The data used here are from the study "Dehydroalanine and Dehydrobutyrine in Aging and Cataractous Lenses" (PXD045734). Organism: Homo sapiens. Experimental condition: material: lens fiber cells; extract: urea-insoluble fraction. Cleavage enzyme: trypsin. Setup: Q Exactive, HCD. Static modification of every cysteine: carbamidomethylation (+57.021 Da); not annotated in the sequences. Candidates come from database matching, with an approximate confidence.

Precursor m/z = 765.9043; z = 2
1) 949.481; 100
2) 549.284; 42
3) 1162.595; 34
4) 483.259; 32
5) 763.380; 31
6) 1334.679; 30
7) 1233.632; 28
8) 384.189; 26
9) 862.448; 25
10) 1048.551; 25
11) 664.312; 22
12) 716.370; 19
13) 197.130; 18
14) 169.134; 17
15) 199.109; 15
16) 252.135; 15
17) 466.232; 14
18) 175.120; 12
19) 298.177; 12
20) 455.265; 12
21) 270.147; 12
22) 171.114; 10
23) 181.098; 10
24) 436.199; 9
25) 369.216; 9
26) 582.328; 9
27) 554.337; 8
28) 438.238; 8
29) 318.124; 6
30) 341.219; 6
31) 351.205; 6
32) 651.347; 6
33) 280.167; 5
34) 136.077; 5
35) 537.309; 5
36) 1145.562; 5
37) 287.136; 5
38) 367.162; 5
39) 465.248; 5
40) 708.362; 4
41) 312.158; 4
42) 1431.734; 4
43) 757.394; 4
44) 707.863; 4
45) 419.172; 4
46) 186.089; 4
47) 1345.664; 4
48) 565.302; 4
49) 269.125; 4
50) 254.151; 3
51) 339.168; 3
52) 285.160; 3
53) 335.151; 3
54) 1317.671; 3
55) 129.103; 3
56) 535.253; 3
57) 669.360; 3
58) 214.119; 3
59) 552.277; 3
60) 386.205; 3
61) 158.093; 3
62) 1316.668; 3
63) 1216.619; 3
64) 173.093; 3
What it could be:
* VPTANVSVVDLTCR 99%
PTMs: only the fixed ones; Monoisotopic mass: 1529.7872 Da; Share of listed intensity explained: 92%; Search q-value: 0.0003; From protein: Glyceraldehyde-3-phosphate dehydrogenase (GAPDH, P04406); Species: Homo sapiens
Labelled peaks: 158.09: y1-NH3, 169.13: a2, 171.11: int PT-CO, 173.09: int TA, 175.12: y1, 181.10: int PT-H2O, 186.09: int AN, 197.13: b2, 199.11: int PT, 214.12: int NV, 252.14: int PTA-H2O, 269.13: int TAN-H2O, 270.15: int PTA, 280.17: b3-H2O, 287.14: int TAN, 298.18: b3, 318.12: y2-NH3, 335.15: y2, 341.22: a4, 351.21: b4-H2O, 369.22: b4, 384.19: int PTAN, 386.21: int TANV, 419.17: y3-NH3, 436.20: y3, 455.27: a5, 465.25: b5-H2O, 466.23: b5-NH3, 483.26: b5, 549.28: y4, 565.30: b6-NH3, 582.33: b6, 651.35: b7-H2O, 664.31: y5, 669.36: b7, 707.86: y13-NH3++, 708.36: y13-NH3++ 13C, 716.37: y13++, 757.39: precursor-NH3++, 763.38: y6, 862.45: y7, 949.48: y8, 1048.55: y9, 1145.56: y10-NH3, 1162.60: y10, 1233.63: y11, 1316.67: y12-H2O, 1317.67: y12-H2O 13C, 1334.68: y12, 1431.73: y13